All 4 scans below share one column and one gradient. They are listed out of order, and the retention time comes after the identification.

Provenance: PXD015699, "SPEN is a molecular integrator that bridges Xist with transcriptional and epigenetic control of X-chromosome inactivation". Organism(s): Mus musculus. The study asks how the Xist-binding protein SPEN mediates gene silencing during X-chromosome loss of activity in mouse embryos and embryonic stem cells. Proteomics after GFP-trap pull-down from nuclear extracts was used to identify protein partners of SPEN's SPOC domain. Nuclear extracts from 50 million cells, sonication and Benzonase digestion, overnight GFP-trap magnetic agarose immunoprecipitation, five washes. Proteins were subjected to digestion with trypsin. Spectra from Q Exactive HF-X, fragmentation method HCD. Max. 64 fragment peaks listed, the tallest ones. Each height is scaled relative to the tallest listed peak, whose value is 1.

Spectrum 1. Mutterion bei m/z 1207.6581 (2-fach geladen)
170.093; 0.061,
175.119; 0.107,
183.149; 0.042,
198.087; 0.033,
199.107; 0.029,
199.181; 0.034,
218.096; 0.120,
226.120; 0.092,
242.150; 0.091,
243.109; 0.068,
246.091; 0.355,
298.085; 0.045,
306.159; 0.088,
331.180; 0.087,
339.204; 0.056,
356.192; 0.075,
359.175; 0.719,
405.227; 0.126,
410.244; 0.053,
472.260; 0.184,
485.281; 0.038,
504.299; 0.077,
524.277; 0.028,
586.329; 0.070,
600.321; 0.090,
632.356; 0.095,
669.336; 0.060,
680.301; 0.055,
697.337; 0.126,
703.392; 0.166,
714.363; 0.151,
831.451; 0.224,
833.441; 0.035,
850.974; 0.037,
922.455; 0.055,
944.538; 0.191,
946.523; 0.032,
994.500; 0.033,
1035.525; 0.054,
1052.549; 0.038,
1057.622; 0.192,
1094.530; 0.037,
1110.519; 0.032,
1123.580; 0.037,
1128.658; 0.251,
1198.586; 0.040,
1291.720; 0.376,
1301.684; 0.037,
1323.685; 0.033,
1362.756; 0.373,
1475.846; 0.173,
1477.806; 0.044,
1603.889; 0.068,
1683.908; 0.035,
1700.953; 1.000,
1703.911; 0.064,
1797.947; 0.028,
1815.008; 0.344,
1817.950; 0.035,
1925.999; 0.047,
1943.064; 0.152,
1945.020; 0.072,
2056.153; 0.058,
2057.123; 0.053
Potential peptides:
1. NMLLQNPQLAYALLQAQVVMR, probability 0.99
Interpreted peaks:
ion	m/z
y1	175.119
a2	218.096
int(PQ)	226.120
int(LQ)	242.150
int(QN)	243.109
b2	246.091
y2	306.159
a3	331.180
int(PQL)	339.204
int(LQN)	356.192
b3	359.175
y3	405.227
int(PQLA)	410.244
b4	472.260
y4	504.299
b5	600.321
y5	632.356
b6-NH3	697.337
y6	703.392
b6	714.363
y7	831.451
y15++	850.974
b8-NH3	922.455
y8	944.538
b9-NH3	1035.525
b9	1052.549
y9	1057.622
b10	1123.580
y10	1128.658
y11	1291.720
y12	1362.756
y13	1475.846
y14	1603.889
y15-NH3	1683.908
y15	1700.953
y16-NH3	1797.947
y16	1815.008
y17-NH3	1925.999
y17	1943.064
y18	2056.153
Elution time: 102.9 minutes

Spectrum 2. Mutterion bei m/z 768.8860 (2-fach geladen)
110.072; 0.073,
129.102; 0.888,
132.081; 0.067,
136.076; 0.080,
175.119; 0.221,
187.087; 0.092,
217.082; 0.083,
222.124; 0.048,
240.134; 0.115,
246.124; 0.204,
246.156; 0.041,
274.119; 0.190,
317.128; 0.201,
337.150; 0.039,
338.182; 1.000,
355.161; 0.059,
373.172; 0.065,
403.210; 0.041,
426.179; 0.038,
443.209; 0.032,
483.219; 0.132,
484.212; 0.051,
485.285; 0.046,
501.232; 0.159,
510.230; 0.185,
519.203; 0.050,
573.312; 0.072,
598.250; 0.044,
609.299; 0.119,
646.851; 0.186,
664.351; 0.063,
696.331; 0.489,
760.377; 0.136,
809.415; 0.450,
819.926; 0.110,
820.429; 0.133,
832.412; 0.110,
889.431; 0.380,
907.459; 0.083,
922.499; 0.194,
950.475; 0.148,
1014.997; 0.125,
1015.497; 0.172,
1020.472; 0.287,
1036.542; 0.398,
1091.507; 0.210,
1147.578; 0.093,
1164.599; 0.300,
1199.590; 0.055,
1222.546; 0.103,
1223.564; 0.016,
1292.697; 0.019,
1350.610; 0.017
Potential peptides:
1. DEKQNLLSVGDYR, probability 0.99
Interpreted peaks:
ion	m/z
Y immonium	136.076
y1	175.119
a2	217.082
y2	338.182
b3-H2O	355.161
b3	373.172
b4-H2O	483.219
b4	501.232
y4	510.230
b5-NH3	598.250
y5	609.299
y11++	646.851
y6	696.331
parent-NH3++	760.377
y7	809.415
y8	922.499
y9	1036.542
y10-NH3	1147.578
y10	1164.599
b11	1199.590
y11	1292.697
Looks chimeric with: MGQMAMGGAMGINNR/2 at m/z 769.84, with b3 317.128, b5 519.203, y5 573.312, y8 832.412, y9 889.431, y10 1020.472, y11 1091.507, y12 1222.546, y13 1350.610
Elution time: 50.5 minutes

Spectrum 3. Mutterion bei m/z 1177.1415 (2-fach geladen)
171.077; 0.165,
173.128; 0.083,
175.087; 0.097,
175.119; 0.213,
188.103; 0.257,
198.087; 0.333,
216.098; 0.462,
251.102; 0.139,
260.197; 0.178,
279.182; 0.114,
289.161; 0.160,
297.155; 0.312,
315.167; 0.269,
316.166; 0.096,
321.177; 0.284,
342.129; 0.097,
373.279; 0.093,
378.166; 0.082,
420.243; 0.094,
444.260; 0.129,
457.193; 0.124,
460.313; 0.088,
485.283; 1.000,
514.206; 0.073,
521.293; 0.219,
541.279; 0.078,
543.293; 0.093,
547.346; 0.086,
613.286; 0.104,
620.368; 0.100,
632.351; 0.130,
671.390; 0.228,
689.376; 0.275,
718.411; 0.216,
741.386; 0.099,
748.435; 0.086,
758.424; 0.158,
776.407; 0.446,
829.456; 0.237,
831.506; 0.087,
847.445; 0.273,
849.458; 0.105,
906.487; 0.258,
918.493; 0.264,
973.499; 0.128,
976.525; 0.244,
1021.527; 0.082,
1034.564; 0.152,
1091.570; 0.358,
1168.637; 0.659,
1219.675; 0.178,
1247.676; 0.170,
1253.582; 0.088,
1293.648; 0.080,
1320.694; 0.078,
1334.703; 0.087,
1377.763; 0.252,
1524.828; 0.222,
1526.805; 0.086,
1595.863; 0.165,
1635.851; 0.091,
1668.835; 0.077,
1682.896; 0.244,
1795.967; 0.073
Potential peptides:
1. KPAFNLSAFGTLSTSLGNSSILK, probability 0.99
Interpreted peaks:
ion	m/z
y2	260.197
b3-H2O	279.182
int(NLS-H2O)	297.155
int(NLS)	315.167
int(PAF)	316.166
y3	373.279
b4	444.260
y4	460.313
b5-NH3	541.279
int(PAFNL)	543.293
y5	547.346
b6	671.390
y14++	689.376
y7	718.411
b7-NH3	741.386
b7	758.424
b8	829.456
y8	831.506
b9	976.525
parent-NH3++	1168.637
y12	1219.675
b12	1247.676
b13	1334.703
y14	1377.763
y15	1524.828
y16	1595.863
b16	1635.851
y17	1682.896
y18	1795.967
Elution time: 81.1 minutes

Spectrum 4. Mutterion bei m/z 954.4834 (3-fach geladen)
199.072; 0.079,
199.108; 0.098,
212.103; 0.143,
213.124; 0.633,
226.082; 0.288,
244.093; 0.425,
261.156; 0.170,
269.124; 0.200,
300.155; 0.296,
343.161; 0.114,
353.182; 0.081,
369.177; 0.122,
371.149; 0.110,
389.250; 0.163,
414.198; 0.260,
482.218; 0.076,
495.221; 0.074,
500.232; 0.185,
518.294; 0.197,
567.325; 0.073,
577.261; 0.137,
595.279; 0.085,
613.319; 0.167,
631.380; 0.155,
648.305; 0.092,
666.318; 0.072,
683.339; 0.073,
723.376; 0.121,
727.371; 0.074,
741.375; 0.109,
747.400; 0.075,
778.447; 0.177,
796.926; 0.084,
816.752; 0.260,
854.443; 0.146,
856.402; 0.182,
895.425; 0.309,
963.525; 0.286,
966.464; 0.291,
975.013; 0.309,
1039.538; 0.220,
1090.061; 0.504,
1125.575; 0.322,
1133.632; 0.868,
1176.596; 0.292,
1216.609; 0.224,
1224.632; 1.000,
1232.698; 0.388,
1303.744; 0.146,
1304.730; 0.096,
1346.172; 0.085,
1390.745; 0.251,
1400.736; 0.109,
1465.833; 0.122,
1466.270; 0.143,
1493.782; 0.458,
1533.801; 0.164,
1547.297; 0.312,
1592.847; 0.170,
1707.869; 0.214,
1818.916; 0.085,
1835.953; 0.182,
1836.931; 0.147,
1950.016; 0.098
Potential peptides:
1. AVENPTATEIQDVCSAVGLNAFLEKNK, probability 0.99
Interpreted peaks:
ion	m/z
int(PT)	199.108
int(NP)	212.103
int(EN-H2O)	226.082
int(EN)	244.093
y2	261.156
b3	300.155
int(VEN)	343.161
y3	389.250
b4	414.198
y4	518.294
y10++	567.325
b6-NH3	595.279
int(PTATEI)	613.319
y5	631.380
b7-NH3	666.318
b7	683.339
y14++	747.400
y6	778.447
y15++	796.926
y16++	854.443
b9-H2O	895.425
y8	963.525
y18++	975.013
y19++	1039.538
y20++	1090.061
y21++	1125.575
y10	1133.632
y23++	1224.632
y11	1232.698
y12	1303.744
y25++	1346.172
y14	1493.782
y15	1592.847
y16	1707.869
y17-NH3	1818.916
y17	1835.953
Elution time: 93.0 minutes